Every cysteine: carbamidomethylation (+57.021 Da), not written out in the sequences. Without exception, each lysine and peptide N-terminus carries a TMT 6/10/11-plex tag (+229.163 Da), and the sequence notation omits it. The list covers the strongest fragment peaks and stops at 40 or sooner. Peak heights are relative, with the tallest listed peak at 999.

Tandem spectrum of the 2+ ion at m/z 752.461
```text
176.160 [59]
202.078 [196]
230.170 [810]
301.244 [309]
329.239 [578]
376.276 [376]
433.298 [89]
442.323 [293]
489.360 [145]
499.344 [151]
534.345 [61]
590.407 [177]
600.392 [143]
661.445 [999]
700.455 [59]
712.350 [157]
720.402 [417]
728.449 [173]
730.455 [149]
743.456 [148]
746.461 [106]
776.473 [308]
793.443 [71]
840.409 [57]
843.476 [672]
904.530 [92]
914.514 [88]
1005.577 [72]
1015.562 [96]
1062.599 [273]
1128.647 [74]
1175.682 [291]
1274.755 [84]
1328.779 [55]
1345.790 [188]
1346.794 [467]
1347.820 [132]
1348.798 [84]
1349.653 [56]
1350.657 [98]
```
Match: VLGTQN[Deamidated]ATLK (99%)
Modified residues: deamidation on N6 | Share of listed intensity explained: 71%
Identified fragments: y1 +K 376.276, y2 +L 489.360, y3 +T 590.407, y4 +A 661.445, y5 +N[Deamidated] 776.473, y6 +Q 904.530, y7 +T 1005.577, y8 +G 1062.599, y9 +L 1175.682, b1 +V 329.239, b2 +L 442.323, b3 +G 499.344, b4 +T 600.392, b5 +Q 728.449, b6 +N[Deamidated] 843.476, b7 +A 914.514, b8 +T 1015.562, b9 +L 1128.647, a1 301.244, a5 700.455, parent-H2O^2 743.456, whole tag 230.170

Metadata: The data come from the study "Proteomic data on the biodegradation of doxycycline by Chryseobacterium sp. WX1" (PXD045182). Origin (species): Chryseobacterium sp. P567. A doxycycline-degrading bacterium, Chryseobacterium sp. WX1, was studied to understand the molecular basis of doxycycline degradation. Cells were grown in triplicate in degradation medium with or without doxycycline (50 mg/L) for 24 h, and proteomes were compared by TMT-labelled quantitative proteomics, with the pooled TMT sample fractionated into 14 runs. Sample details: strain: WX1; material: cells; time: 24 h; medium: doxycycline degradation medium. The digesting enzyme was trypsin. Measured on Orbitrap Exploris 480 (HCD).